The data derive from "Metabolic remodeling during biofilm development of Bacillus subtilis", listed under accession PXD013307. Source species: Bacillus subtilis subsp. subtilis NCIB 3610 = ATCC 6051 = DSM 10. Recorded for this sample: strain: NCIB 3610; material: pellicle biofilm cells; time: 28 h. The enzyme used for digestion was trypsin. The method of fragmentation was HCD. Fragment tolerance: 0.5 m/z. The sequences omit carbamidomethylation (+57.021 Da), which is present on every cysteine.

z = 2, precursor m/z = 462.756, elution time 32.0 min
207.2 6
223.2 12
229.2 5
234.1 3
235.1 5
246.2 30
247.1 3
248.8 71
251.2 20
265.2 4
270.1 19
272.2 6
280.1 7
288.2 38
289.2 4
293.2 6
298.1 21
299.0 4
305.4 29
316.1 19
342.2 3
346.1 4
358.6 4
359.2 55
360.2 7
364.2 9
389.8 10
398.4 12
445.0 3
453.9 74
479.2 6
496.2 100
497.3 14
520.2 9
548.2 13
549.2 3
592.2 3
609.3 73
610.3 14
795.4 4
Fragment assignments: y2 = 246.2 | y3 = 359.2 | y4 = 496.2 | y4 2+ = 248.8 | y5 = 609.3 | y5 2+ = 305.4 | y6 = 795.4 | y6 2+ = 398.4 | b2 = 316.1 | y2-NH3 = 229.2 | y3-NH3 = 342.2 | y4-NH3 = 479.2 | y5-NH3 = 592.2 | b2-H2O = 298.1 | b4-H2O = 548.2 | a2 = 288.2 | p-H2O 2+ = 453.9 | y3 isotope = 360.2 | y4 isotope = 497.3 | b4-H2O isotope = 549.2 | y5 isotope = 610.3
ID: EWLHIAR (confidence 99%)
Elemental formula: C43H65N13O10; Monoisotopic mass: 923.4977 Da; Share of listed intensity explained: 81%; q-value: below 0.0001; Source protein: 2-oxoglutarate dehydrogenase E1 component (odhA, P23129); Location: 848-854; Measured neutral mass: 923.497 Da; Residues whose order the peaks leave open: A6-R7